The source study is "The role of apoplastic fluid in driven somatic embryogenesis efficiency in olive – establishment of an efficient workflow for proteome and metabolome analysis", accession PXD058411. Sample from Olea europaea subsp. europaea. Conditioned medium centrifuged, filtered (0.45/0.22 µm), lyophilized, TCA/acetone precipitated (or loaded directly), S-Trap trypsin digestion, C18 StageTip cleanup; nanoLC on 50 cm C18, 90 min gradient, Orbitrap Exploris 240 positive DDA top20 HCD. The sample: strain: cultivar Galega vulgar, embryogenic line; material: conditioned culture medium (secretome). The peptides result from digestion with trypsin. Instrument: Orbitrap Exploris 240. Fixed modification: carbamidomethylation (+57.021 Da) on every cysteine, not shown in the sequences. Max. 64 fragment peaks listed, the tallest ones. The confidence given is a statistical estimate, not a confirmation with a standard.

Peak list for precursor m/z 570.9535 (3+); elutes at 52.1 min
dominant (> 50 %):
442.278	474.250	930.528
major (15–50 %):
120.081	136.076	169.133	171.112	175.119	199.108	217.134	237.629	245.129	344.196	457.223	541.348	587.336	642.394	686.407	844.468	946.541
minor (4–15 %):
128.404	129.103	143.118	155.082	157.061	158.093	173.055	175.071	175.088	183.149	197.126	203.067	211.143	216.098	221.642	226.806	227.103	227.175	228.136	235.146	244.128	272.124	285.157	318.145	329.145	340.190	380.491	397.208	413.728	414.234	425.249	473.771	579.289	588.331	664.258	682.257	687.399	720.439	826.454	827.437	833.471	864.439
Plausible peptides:
#1 SDTSQYVPFVLPAMR [firm, 99%]
Mods: none | Precursor mass error: -3.5 ppm | Explained intensity: 38% | Backbone bonds with an ion: 7 of 14 | Organism: Olea europaea | Precursor neutral mass: 1709.839 Da
Peak labels: y4 (474.250), y8 (930.528), Y immonium (136.076), F immonium (120.081), y5 (587.336), y1 (175.119), y6 (686.407), y4²⁺ (237.629), y4-NH3 (457.223), int VPF (344.196), y7 (833.471), b2 (203.067), b6-H2O (664.258), y1-NH3 (158.093), a2 (175.071)